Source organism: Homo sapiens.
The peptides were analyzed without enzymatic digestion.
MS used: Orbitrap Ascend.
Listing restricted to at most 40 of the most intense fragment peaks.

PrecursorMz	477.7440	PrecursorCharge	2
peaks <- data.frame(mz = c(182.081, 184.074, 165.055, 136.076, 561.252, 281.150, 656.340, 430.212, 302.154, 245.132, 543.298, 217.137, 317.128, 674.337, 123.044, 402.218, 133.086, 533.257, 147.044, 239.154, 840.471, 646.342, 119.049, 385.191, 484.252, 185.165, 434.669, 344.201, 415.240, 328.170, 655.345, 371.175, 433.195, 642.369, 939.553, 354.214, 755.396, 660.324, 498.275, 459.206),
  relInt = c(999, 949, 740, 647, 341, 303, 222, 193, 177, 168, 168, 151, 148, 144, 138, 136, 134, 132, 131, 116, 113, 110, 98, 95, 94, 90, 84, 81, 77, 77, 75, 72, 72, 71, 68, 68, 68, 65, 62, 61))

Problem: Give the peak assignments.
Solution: 136.076 (immonium Y), 182.081 (y1), 281.150 (y2), 302.154 (internal MGI), 317.128 (b4), 344.201 (internal MLV), 402.218 (a5), 415.240 (internal GIML), 430.212 (b5), 433.195 (internal MGIM), 533.257 (a6), 561.252 (b6), 646.342 (a7), 674.337 (b7), 755.396 (b8-H2O)

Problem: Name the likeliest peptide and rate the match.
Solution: GAMGIMLVY (prob. 99%)

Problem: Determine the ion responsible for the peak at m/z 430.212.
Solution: m/z 430.212 represents b5, namely the first 5 residues (GAMGI), charge 1+.

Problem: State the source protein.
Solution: Ras-related protein Rab-8A (RAB8A, P61006), residues 80 to 88; the same sequence is also encoded elsewhere (other genes: 2).